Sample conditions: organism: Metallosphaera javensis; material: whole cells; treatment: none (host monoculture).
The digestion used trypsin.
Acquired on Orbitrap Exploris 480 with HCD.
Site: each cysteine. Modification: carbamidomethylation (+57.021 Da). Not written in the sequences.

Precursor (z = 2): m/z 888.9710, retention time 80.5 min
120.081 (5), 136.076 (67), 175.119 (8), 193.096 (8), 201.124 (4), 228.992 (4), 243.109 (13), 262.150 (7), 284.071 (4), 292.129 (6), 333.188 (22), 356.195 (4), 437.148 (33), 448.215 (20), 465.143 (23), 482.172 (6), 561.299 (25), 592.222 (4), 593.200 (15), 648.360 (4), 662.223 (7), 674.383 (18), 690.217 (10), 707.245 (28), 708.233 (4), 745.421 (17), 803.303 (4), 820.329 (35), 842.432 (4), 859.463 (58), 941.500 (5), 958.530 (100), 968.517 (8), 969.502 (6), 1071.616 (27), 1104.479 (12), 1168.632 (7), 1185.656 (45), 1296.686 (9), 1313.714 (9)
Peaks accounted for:
175.119	y1
262.150	y2
333.188	y3
201.124	a2
120.081	immonium F
Best candidate: DLIFNVQELVSWASR (confidence 60%)
Neutral mass: 1775.927 Da